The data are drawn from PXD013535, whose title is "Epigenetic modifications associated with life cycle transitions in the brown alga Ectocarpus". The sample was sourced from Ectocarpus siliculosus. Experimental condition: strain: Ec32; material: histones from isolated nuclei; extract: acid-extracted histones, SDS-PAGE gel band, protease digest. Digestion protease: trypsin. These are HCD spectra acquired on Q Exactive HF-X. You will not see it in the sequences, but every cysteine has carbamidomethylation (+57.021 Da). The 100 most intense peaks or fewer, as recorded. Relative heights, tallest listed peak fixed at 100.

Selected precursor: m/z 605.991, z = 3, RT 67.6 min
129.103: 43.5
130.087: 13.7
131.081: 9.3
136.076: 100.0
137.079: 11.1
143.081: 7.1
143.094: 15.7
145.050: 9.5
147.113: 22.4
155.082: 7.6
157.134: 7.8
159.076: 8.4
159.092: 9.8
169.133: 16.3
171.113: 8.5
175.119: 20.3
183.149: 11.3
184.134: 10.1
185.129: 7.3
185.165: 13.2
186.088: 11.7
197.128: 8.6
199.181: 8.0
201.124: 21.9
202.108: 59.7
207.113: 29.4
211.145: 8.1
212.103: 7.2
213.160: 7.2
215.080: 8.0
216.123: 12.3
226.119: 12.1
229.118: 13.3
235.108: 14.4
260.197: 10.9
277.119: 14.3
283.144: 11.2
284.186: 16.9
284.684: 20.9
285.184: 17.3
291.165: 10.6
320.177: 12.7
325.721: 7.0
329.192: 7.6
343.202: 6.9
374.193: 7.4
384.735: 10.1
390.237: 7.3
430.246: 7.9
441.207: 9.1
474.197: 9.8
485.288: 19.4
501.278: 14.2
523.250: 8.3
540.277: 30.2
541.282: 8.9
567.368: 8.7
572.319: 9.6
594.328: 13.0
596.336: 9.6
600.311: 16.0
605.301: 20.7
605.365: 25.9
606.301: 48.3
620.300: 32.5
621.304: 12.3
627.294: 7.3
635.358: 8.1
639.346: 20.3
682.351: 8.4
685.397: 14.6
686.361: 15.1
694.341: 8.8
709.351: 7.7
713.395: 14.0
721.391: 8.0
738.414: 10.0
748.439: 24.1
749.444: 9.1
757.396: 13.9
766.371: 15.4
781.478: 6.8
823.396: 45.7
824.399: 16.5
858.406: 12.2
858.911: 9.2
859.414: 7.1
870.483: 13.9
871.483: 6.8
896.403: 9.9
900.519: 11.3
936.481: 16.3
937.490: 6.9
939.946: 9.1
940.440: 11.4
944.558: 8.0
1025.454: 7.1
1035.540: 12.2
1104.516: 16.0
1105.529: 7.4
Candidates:
1. AAPAGTNVVVLGGN[Deamidated]GFVGSK: 0.90
Formula: C80H130N22O26; Matched intensity: 18%; Organism: Ectocarpus siliculosus; Measured neutral mass: 1814.951 Da; Order taken from the database: P3-V8, G15-F16, G18-S19
Assigned peaks:
  129.10 y1-H2O
  130.09 y1-NH3
  143.08 b2
  147.11 y1
  291.17 y3
  390.24 y4
  594.33 y6
  600.31 prec-NH3^3+
  682.35 b8
  709.35 y7
  766.37 y8
  823.40 y9
  824.40 y9 iso1
  936.48 y10
  937.49 y10 iso1
  1035.54 y11